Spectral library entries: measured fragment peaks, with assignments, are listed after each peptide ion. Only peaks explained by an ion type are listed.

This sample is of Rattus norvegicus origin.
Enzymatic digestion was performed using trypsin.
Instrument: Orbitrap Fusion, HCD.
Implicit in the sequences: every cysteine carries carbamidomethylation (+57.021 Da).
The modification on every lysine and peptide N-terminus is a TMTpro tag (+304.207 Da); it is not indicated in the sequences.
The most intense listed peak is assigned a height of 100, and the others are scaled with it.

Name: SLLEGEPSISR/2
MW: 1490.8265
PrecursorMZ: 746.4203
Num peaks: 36
157.097 3 PS-CO internal
158.092 6 y1-NH3
167.081 6 PS-H2O internal
175.119 31 y1
185.092 9 PS internal
187.071 3 EG internal
201.123 3 SI internal
245.124 8 y2-NH3
262.151 9 y2
280.165 8 y5++
298.176 5 PSI internal
305.214 9 tag ion
358.208 4 y3-NH3
364.251 5 a1
375.235 5 y3
385.208 4 PSIS internal
392.246 24 b1
477.335 6 a2
487.319 5 b2-H2O
505.330 19 b2
541.309 5 y5-H2O
542.293 18 y5-NH3
559.319 100 y5
590.419 4 a3
618.414 21 b3
728.356 3 y7-NH3
737.414 9 precursor-H2O++
804.478 11 b5
856.416 3 y8-H2O
874.426 14 y8
905.525 11 a6
933.521 37 b6
987.509 12 y9
1099.595 3 b8-H2O
1100.593 11 y10
1117.604 5 b8
Reliability: high, 99%